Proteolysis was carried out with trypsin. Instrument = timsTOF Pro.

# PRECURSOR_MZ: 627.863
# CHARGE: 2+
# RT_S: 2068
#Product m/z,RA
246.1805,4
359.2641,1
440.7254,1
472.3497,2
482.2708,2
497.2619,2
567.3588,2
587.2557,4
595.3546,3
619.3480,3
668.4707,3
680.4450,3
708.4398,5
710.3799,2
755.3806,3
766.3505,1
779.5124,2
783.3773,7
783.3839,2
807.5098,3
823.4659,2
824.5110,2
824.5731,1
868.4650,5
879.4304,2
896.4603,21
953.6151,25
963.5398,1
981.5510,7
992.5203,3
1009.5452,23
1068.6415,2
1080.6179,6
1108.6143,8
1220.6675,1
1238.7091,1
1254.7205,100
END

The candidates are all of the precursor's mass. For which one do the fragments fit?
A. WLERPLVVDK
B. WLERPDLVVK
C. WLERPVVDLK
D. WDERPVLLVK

D
The b and y ion matches total 2 for A, 4 for B, 2 for C and 12 for D.

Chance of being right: 99%
Labelled peaks: 246.1805 [y2], 359.2641 [y3], 472.3497 [y4], 482.2708 [internal ERPV], 587.2557 [b4], 619.3480 [precursor-NH3^2], 668.4707 [y6], 755.3806 [a6], 766.3505 [b6-NH3], 783.3773 [b6], 824.5731 [y7], 868.4650 [a7], 879.4304 [b7-NH3], 896.4603 [b7], 953.6151 [y8], 981.5510 [a8], 992.5203 [b8-NH3], 1009.5452 [b8], 1068.6415 [y9], 1080.6179 [a9], 1108.6143 [b9], 1254.7205 [precursor]